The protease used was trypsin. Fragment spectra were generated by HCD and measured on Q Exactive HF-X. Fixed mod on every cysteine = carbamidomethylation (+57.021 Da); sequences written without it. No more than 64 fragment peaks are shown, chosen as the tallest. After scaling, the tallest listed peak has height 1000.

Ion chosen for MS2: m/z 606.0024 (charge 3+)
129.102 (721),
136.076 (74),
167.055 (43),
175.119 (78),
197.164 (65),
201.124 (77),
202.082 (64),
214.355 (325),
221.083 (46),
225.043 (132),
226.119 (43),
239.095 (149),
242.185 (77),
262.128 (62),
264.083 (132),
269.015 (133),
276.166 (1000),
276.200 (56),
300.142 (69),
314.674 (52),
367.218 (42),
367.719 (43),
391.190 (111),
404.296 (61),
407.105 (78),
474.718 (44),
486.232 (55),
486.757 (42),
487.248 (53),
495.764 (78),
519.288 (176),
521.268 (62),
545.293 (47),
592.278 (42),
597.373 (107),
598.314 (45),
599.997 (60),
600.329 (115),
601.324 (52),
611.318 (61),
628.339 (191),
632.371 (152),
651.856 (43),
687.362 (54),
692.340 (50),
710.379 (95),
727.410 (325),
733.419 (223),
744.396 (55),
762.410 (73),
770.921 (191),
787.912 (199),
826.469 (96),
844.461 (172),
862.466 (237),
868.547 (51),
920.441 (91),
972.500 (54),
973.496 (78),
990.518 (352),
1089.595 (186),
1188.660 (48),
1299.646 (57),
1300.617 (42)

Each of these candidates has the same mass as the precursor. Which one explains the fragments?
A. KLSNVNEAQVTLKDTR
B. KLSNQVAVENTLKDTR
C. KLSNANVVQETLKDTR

Best fit: C
Ion matches (b and y): 13 for A, 13 for B and 24 for C.

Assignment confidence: almost certain, 99%
Identified fragments: y2 = 276.166, y8 = 990.518, b7 = 727.410, y7 = 862.466, y6 = 733.419, y14^2 = 787.912, b6 = 628.339, b14^2 = 770.921, y9 = 1089.595, y4 = 519.288, y15^2 = 844.461, y5 = 632.371, p-17^3 = 600.329, y3 = 391.190, b8 = 826.469, b7-17 = 710.379, y1 = 175.119, y8^2 = 495.764, y8-17 = 973.496, b2 = 242.185, int. LS = 201.124, b14-17^2 = 762.410, int. SN = 202.082, b6-17 = 611.318, p-18^3 = 599.997, y13^2 = 744.396, y8-18 = 972.500, y12^2 = 687.362, y8-17^2 = 487.248, b6^2 = 314.674, y10 = 1188.660, y9^2 = 545.293, y11^2 = 651.856, y6^2 = 367.218, y8-18^2 = 486.757